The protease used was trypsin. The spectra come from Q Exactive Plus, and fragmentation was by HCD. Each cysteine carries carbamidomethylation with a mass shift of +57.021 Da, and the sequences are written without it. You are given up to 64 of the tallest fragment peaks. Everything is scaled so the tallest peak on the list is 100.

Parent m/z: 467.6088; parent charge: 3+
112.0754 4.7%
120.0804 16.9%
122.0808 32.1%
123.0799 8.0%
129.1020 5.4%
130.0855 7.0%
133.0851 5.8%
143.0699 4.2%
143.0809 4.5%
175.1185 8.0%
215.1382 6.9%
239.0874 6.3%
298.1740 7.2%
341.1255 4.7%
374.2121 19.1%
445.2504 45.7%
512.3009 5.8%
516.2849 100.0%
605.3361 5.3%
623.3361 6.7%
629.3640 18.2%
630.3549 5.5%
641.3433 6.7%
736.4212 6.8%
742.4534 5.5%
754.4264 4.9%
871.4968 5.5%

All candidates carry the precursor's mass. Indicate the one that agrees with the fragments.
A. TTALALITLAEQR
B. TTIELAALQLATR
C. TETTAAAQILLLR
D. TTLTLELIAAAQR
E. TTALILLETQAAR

Candidate D, TTLTLELIAAAQR.

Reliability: 99%
Ions assigned: {"internal AA": 143.0809, "y1": 175.1185, "internal TL": 215.1382, "b3-H2O": 298.1740, "y3": 374.2121, "y4": 445.2504, "b5-H2O": 512.3009, "y5": 516.2849, "y6": 629.3640, "b6-H2O": 641.3433, "y7": 742.4534, "b7-H2O": 754.4264, "y8": 871.4968}